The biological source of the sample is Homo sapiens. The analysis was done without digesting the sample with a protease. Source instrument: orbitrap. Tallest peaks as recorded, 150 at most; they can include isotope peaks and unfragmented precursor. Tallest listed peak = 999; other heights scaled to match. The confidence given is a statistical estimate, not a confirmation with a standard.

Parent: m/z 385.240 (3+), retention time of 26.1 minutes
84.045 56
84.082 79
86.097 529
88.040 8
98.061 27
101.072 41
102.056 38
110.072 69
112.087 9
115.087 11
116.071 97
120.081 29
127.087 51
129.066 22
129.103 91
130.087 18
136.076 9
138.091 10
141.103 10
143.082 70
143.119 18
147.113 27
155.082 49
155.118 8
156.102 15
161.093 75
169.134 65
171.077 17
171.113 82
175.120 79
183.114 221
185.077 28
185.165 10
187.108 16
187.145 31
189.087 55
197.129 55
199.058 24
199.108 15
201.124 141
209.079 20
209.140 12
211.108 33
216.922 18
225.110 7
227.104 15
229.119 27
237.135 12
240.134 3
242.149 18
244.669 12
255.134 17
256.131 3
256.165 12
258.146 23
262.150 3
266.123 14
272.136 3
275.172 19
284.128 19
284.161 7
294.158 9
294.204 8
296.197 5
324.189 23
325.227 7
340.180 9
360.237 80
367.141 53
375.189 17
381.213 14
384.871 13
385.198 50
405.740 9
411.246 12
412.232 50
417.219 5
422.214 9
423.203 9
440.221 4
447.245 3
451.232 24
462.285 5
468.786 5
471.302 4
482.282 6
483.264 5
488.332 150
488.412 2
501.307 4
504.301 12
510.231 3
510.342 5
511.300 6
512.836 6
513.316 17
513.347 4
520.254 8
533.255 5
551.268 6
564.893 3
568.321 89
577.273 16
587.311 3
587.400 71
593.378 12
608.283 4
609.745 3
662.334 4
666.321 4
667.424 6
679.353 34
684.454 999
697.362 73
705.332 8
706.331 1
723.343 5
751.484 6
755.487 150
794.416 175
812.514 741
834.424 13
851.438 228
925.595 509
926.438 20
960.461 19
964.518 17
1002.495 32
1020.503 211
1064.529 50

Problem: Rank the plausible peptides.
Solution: EVLGAPVKGKR
Chance of being right: 99%

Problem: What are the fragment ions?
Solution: 84.045 immonium E-18, 84.082 immonium K-17, 86.097 immonium L/I, 101.072 internal-GA-28, 102.056 a(1), 112.087 immonium R-17, 129.066 internal-GA, 143.119 internal-LG-28, 169.134 internal-PV-28, 171.113 internal-LG, 175.120 y(1), 197.129 internal-PV, 201.124 a(2), 211.108 b(2)-18, 229.119 b(2), 242.149 internal-LGA, 244.669 y(4)^2+, 294.204 y(5)^2+, 324.189 b(3)-18, 325.227 internal-PVK, 360.237 y(3), 381.213 b(4)-18, 471.302 y(4)-17, 488.332 y(4), 510.342 internal-PVKGK, 512.836 y(10)^2+, 587.400 y(5), 667.424 y(6)-17, 684.454 y(6), 755.487 y(7), 812.514 y(8), 925.595 y(9)

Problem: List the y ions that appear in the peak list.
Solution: y1, y3, y4, y5, y6, y7, y8, y9 and y10.

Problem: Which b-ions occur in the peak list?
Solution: b2.

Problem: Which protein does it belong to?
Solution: Probable ATP-dependent RNA helicase DDX56 (DDX56, Q9NY93), residues 318 to 328.